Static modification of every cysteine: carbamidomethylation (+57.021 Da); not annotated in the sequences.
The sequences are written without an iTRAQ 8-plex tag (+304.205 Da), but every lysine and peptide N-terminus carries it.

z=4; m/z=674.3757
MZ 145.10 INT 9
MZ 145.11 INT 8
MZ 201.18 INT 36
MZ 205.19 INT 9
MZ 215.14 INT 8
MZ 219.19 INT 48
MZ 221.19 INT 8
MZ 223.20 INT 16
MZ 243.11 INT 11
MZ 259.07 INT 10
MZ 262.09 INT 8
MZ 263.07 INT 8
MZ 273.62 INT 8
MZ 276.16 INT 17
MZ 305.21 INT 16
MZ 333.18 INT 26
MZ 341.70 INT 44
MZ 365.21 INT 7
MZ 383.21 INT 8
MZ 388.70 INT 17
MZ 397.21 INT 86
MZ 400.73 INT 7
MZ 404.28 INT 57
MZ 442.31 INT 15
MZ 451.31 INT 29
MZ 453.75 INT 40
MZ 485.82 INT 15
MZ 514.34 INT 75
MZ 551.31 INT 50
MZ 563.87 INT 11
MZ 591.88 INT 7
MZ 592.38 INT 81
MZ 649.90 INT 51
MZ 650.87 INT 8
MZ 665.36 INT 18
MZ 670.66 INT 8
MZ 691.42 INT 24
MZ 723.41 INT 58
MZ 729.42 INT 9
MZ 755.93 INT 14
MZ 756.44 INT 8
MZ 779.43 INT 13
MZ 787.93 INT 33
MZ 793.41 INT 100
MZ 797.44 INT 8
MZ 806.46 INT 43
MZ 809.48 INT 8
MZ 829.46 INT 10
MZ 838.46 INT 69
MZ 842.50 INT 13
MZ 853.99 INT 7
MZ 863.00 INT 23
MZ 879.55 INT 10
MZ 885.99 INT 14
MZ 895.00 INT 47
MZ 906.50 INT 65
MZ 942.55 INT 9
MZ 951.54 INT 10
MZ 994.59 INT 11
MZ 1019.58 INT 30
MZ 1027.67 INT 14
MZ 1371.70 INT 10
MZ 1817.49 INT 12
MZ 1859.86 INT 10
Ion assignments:
y1 +K	451.31
y2++ +K	442.31
y3++ +S	485.82
y4 +G	1027.67
y4++	514.34
y5++ +V	563.87
y6++ +G	592.38
y7++ +D	649.90
y8++ +M[Oxidation]	723.41
y9++ +E	787.93
y10++ +T	838.46
y11++ +L	895.00
y12++ +L	951.54
b1 +V	404.28
b2 +M[Oxidation]	551.31
b3 +N	665.36
b4 +Q	793.41
b5 +L	906.50
b6 +L	1019.58
y8-CH4SO++	691.42
y9-CH4SO++	755.93
y10-CH4SO++	806.46
y11-CH4SO++	863.00
y11-H2O++	885.99
b4-CH4SO	729.42
b5-CH4SO	842.50
internal LT	215.14
internal NQ	243.11
internal M[Oxidation]N	262.09
internal M[Oxidation]D	263.07
tag ion	305.21
y9-CH4SO++ M+1	756.44
Best match: VM[Oxidation]NQLLTEM[Oxidation]DGVGSKK
Probability: 99%
Mods: oxidation on M2 and oxidation on M9
Formula: C94[13C]21H200N29[15N]3O36S2
Monoisotopic mass: 2693.4860 Da
Precursor error: -4.6 ppm
Share of listed intensity explained: 66%
Backbone bonds with an ion: 15 of 15
Measured neutral mass: 2693.474 Da
Residues the ladder does not order: none

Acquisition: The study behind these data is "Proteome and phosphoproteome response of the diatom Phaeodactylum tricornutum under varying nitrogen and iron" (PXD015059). The sample derives from Phaeodactylum tricornutum. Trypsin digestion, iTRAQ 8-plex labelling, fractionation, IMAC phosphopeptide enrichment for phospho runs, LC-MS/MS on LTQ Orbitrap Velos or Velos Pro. Sample conditions: material: cells; fraction: fraction 3. Acquisition was done on LTQ Orbitrap Velos.